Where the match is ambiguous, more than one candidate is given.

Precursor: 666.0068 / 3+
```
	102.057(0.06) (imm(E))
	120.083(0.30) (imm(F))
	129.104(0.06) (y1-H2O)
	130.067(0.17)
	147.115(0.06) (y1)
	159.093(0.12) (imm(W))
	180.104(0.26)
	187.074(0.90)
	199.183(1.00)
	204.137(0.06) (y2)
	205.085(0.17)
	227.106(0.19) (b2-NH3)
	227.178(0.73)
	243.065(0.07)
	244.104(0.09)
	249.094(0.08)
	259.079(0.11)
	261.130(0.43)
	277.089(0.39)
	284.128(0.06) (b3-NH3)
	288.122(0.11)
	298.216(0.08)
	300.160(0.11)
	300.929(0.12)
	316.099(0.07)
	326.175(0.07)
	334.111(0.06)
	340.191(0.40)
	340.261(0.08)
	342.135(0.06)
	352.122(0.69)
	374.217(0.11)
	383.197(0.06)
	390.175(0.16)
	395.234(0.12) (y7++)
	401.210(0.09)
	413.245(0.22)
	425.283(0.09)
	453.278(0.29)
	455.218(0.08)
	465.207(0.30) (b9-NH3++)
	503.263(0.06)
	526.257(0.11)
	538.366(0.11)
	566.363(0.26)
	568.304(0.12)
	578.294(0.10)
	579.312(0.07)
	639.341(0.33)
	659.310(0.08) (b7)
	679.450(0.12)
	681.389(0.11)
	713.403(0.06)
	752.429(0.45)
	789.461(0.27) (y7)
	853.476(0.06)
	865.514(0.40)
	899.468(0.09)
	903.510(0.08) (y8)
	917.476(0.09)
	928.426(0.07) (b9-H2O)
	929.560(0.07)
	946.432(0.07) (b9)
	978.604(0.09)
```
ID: DKGETGAWTFNPIDFLGK
Est. probability: 0.90
Modified residues: none; Elemental formula: C92H134N22O28; Monoisotopic mass: 1994.9738 Da; Mass error: +12.4 ppm; Matched intensity: 16%; Backbone bonds with an ion: 6 of 17; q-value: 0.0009; Protein's organism: Brochothrix thermosphacta
Likely interfering peptide: LLADPELLLM[Oxidation]EG, charge 2, m/z 665.36; its peaks: y2 205.085, b2 227.178, b3 298.216, y3 352.122, b4 413.245, y5 578.294, b6 639.341, b7 752.429, b8 865.514, y8 917.476, b9 978.604

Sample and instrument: Enzyme: trypsin. The instrument was Q Exactive HF-X, and the fragmentation method was HCD.